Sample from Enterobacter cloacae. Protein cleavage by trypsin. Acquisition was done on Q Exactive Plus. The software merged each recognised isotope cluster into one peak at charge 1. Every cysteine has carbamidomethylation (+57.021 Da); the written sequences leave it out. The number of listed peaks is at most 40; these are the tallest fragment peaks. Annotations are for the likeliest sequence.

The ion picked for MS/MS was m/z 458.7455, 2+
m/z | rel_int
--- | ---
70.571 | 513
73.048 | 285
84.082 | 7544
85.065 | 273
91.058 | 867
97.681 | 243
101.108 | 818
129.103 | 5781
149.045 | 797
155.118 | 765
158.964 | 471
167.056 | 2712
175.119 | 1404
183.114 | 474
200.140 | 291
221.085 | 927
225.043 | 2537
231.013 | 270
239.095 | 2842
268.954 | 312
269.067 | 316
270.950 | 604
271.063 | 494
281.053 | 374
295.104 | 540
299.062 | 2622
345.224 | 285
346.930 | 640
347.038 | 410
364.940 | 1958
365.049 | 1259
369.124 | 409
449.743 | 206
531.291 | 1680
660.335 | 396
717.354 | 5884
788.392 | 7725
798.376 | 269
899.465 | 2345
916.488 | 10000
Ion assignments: 175.119 y1; 345.224 y3; 531.291 y5; 660.335 y6; 717.354 y7; 788.392 y8; 200.140 b2; 183.114 b2-NH3; 101.108 a1; 449.743 p-H2O^2+; 916.488 p; 84.082 imm K-NH3
Best candidate: KAGEGEAVR (99%)
Modifications: none
Mass error: -1.0 ppm
Intensity explained: 54%
Backbone bonds with an ion: 6 of 8
Precursor neutral mass: 915.476 Da